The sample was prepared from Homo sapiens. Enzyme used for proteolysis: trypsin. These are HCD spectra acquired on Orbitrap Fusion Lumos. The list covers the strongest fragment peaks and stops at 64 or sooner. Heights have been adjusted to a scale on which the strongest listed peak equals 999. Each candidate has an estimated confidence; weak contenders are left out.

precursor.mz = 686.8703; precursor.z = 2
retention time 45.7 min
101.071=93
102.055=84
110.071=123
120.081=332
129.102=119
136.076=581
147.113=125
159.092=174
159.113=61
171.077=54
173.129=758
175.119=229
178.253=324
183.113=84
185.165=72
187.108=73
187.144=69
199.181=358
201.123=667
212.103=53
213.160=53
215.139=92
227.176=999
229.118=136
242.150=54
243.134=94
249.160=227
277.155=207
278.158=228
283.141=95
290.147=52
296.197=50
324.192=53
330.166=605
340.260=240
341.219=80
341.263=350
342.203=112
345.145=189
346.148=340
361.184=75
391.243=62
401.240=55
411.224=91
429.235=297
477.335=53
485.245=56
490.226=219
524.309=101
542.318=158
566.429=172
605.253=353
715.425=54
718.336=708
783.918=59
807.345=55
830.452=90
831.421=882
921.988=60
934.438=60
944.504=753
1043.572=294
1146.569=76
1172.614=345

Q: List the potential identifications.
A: SIEVLILDEADR [almost certain, 99%]

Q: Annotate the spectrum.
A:
175.12  y1
290.15  y2
361.18  y3
490.23  y4
605.25  y5
718.34  y6
831.42  y7
944.50  y8
1043.57  y9
1172.61  y10
201.12  b2
330.17  b3
429.24  b4
542.32  b5
183.11  b2-H2O
411.22  b4-H2O
524.31  b5-H2O
173.13  a2
401.24  a4
185.17  internal-VL-CO
199.18  internal-LI-CO
213.16  internal-VL
215.14  internal-IE-CO
227.18  internal-LI
229.12  internal-EV
243.13  internal-IE
324.19  internal-IEV-H2O
340.26  internal-LIL
342.20  internal-IEV
102.06  E immonium

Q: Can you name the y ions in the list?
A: y1, y2, y3, y4, y5, y6, y7, y8, y9 and y10.

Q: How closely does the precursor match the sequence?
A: The computed m/z is 686.8696; the error is therefore +1.1 ppm.

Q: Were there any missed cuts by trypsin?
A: There are none.